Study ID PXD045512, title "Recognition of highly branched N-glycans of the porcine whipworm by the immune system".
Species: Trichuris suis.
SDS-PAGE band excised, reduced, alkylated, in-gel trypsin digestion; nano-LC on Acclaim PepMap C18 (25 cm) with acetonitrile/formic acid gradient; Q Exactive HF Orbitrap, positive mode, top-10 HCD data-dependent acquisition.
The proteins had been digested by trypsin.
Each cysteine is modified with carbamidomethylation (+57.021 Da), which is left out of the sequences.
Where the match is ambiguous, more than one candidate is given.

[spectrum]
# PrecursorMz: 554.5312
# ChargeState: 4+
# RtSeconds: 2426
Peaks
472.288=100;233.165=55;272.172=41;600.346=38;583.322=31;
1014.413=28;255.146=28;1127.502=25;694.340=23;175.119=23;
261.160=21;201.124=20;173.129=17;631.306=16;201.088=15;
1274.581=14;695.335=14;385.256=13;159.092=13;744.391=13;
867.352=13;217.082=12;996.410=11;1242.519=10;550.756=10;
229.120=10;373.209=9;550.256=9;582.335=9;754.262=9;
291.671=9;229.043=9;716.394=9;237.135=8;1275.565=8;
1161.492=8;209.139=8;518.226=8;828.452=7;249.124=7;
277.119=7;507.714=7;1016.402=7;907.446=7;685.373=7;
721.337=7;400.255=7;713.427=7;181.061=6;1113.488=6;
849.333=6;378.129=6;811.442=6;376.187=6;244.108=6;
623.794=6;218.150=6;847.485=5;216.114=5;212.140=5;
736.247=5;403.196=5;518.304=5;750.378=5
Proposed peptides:
#1 LFEDEQHDLFIDLQSLPR (prob. 99%)
PTMs: none; Elemental formula: C100H151N25O32; Monoisotopic mass: 2214.0957 Da; Precursor mass error: -0.0 ppm; Explained intensity: 61%; Backbone bonds with an ion: 11 of 17; From protein: Dynamin family protein (M513_10389, A0A085LUW3); Location: 270-287; Protein's organism: Trichuris suis; Observed mass: 2214.096 Da; Order taken from the database: L1-F2, E3-D8
Assignments: {"internal-SL-CO": 173.129, "y1": 175.119, "internal-SL": 201.124, "internal-DL": 229.120, "a2": 233.165, "internal-FE-CO": 249.124, "y2-NH3": 255.146, "b2": 261.160, "y2": 272.172, "internal-FE": 277.119, "y5-H2O²⁺": 291.671, "internal-DLF": 376.187, "y3": 385.256, "y4": 472.288, "b8²⁺": 507.714, "y5-H2O": 582.335, "y5-NH3": 583.322, "y5": 600.346, "y6": 713.427, "y7": 828.452, "b8-H2O": 996.410, "b8": 1014.413, "b9": 1127.502, "b10": 1274.581}